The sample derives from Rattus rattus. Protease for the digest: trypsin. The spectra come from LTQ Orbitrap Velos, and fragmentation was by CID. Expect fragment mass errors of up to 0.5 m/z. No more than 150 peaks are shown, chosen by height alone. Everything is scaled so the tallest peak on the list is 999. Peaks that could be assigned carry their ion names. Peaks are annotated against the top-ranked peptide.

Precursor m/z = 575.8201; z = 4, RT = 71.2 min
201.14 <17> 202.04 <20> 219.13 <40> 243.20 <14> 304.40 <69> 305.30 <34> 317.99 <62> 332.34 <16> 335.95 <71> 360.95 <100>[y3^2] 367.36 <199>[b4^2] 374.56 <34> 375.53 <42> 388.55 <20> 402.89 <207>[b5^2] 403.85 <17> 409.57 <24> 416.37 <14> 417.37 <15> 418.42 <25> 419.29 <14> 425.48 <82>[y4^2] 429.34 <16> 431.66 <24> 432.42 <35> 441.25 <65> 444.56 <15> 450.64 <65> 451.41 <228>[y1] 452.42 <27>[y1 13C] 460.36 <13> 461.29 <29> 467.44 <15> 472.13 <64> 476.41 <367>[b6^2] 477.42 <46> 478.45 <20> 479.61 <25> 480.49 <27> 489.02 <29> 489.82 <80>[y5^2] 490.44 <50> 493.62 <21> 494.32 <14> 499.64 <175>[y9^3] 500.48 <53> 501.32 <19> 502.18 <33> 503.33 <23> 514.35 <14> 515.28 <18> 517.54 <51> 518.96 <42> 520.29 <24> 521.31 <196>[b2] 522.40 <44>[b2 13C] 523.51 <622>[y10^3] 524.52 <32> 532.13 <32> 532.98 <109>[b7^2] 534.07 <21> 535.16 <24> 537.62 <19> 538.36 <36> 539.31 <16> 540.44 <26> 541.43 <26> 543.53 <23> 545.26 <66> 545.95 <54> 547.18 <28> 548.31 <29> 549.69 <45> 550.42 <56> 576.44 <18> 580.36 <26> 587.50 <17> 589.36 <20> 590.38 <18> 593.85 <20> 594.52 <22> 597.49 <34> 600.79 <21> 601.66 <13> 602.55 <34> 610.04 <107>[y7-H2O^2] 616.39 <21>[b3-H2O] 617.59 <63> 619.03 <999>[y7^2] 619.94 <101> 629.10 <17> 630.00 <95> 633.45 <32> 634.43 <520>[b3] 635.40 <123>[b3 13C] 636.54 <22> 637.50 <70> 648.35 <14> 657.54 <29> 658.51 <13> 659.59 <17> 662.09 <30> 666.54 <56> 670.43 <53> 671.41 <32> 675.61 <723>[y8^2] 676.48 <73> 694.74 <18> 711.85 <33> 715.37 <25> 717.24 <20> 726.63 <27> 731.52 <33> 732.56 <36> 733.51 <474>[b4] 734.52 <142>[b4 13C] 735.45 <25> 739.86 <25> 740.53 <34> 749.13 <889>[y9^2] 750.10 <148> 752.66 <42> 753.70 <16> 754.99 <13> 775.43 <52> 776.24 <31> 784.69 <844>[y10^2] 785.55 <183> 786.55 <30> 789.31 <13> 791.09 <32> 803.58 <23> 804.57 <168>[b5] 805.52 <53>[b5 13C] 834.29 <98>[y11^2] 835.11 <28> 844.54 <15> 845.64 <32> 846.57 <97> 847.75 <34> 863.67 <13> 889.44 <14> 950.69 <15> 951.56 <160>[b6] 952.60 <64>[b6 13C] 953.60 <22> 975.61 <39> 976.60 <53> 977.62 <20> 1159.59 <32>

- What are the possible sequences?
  {"[+304.2054]-SELVAM[+15.9949]LEEEELRK[+304.2054]": "99%"}

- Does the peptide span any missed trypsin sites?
  Yes: after R13 (1 in all).

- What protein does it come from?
  ADP-ribosylation factor-like protein 1 (Arl1, P61212, Rattus norvegicus), residues 105 to 118.

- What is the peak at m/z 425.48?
  The annotation at m/z 425.48 is y4^2, which stands for the last 4 residues (ELRK), charge 2+.